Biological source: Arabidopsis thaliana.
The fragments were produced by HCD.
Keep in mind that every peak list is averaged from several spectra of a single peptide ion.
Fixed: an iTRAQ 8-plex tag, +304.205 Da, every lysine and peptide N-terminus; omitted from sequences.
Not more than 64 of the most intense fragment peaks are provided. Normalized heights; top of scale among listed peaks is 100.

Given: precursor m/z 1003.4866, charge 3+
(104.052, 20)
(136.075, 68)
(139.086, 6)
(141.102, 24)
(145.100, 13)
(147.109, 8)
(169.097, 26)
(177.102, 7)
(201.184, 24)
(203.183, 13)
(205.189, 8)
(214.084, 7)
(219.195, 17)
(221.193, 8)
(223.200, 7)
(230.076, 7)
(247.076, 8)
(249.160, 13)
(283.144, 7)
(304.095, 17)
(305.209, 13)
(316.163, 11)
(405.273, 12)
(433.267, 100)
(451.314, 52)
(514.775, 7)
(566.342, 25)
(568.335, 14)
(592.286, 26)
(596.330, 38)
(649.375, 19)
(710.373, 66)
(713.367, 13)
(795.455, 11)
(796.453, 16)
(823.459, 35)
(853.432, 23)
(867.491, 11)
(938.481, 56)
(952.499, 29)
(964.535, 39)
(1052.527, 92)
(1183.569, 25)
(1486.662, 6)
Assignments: 451.314 y1; 566.342 y2; 713.367 y3; 514.775 y6²⁺; 433.267 b1; 596.330 b2; 710.373 b3; 823.459 b4; 938.481 b5; 1052.527 b6; 1183.569 b7; 1486.662 b10; 649.375 y3-CH4SO; 796.453 y4-CH4SO; 867.491 y5-CH4SO; 964.535 y6-CH4SO; 405.273 a1; 568.335 a2; 795.455 a4; 141.102 internal AP-CO; 169.097 internal AP; 230.076 internal DN; 247.076 internal MD; 304.095 internal MDG; 316.163 internal PAF; 104.052 imm. M; 136.075 imm. Y; 305.209 whole tag
Interpretation: QYNLDNMMDGFYIAPAFM[Oxidation]DK, near certain, 99%
Mods: oxidation on M18
Bond coverage: 12 of 19
Source protein: Ribulose bisphosphate carboxylase/oxygenase activase, chloroplastic (RCA, P10896)
Residues: 121-140
Organism: Arabidopsis thaliana
Order taken from the database: M8-G10, F11-A14, P15-F17